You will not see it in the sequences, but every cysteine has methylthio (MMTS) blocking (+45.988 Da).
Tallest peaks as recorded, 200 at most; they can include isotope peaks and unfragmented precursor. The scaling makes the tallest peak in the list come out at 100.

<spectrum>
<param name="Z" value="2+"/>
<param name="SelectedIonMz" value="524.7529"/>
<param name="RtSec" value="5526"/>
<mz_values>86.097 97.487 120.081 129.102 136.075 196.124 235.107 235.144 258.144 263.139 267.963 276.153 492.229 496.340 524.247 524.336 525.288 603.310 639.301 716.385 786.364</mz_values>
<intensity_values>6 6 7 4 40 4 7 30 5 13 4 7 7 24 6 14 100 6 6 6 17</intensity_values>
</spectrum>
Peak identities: immonium F at 120.08; y_1-H2O at 129.10; immonium Y at 136.08; internal FS at 235.11; a_2 at 235.14; y_2-H2O at 258.14; b_2 at 263.14; y_2 at 276.15; y_4 at 492.23; y_5 at 639.30; y_6 at 786.36
Interpretation: VYFFSEEK
Probability correct: 99%
Modifications: none | Share of listed intensity explained: 45% | Cleavages seen: 4 of 7 | Protein: tRNA(Thr) (cytosine(32)-N(3))-methyltransferase (ABP140, Q08641) | Position in protein: 577-584 | Protein's organism: Saccharomyces cerevisiae

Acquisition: The sample originates from Saccharomyces cerevisiae. Sample details: material: whole cell lysate, affinity pulldown eluate; medium: YPD; time: mid-exponential phase. Cleavage enzyme: trypsin. The instrument used was Q Exactive.